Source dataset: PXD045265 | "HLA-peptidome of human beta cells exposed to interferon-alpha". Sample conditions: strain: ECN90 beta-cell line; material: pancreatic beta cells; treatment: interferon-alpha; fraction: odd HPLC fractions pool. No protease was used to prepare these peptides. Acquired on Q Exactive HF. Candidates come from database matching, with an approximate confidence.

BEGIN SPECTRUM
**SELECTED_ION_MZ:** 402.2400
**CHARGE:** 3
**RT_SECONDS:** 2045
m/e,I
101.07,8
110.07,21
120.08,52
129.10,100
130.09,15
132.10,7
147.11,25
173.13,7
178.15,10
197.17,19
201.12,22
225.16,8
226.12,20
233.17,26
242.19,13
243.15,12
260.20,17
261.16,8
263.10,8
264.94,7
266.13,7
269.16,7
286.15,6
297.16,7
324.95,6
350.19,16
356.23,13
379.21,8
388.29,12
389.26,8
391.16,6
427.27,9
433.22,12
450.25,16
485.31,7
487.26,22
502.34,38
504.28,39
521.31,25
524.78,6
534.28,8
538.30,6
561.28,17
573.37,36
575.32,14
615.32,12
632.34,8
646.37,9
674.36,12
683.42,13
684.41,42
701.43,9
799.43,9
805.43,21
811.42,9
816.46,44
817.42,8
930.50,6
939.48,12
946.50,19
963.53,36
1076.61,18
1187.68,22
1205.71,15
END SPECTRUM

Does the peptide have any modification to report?
Modifications to report: none.

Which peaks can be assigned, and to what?
| m/z | ion |
|---|---|
| 147.11 | y1 +K |
| 260.20 | y2 +L |
| 388.29 | y3 +K |
| 502.34 | y4 +N |
| 573.37 | y5 +A |
| 701.43 | y6 +Q |
| 816.46 | y7 +D |
| 963.53 | y8 +F |
| 1076.61 | y9 +L |
| 242.19 | b2 +KL |
| 389.26 | b3 +F |
| 504.28 | b4 +D |
| 632.34 | b5 +Q |
| 817.42 | b7 +AN |
| 129.10 | y1-H2O |
| 130.09 | y1-NH3 |
| 485.31 | y4-NH3 |
| 684.41 | y6-NH3 |
| 799.43 | y7-NH3 |
| 946.50 | y8-NH3 |
| 225.16 | b2-NH3 |
| 487.26 | b4-NH3 |
| 615.32 | b5-NH3 |
| 233.17 | int LF-CO |
| 243.15 | int NK |
| 261.16 | int LF |
| 263.10 | int FD |
| 356.23 | int NKL |
| 391.16 | int FDQ |
| 427.27 | int ANKL |
| 101.07 | Imm-Q |
| 120.08 | Imm-F |

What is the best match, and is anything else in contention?
KLFDQANKLK (99%)
Probable second peptide in the scan: REFQLHQHL, charge 3, m/z 403.22; its peaks: y1 132.10, y2 269.16, b2 286.15, b3 433.22, y4 534.28, b4 561.28, b5 674.36, b6 811.42, b7 939.48